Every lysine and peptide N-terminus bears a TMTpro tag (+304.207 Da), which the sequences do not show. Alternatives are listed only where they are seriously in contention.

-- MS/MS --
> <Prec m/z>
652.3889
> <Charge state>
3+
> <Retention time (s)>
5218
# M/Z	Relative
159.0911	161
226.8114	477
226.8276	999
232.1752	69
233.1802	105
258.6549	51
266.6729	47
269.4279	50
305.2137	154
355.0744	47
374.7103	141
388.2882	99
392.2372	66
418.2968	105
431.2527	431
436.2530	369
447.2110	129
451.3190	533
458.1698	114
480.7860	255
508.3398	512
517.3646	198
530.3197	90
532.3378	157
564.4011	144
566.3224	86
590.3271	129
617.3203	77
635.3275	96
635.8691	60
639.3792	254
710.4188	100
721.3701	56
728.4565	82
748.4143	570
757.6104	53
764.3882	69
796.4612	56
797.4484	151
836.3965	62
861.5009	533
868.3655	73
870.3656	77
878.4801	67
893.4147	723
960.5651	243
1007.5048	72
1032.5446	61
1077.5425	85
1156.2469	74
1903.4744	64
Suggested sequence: ENSLIVVVSAMGK - 50%; or ENSLLVVVSAMGK - 50%
Neutral mass: 1954.145 Da
Fragment assignments (best match):
b4 748.41
b5 861.50
y1 451.32
y2 508.34
y3 639.38
b6 960.57
intact tag 305.21
y5 797.45
y4 710.42
b3 635.33
b3-H2O 617.32

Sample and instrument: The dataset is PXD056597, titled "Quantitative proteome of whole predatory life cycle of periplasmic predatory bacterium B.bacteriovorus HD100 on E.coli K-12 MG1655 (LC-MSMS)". Sample species: Bdellovibrio bacteriovorus HD100. Sample details: strain: HD100 and K-12 MG1655; material: cell pellet; genotype: wild type; medium: Ca/HEPES buffer. For digestion, trypsin was used. The instrument in this experiment was Orbitrap Fusion Lumos.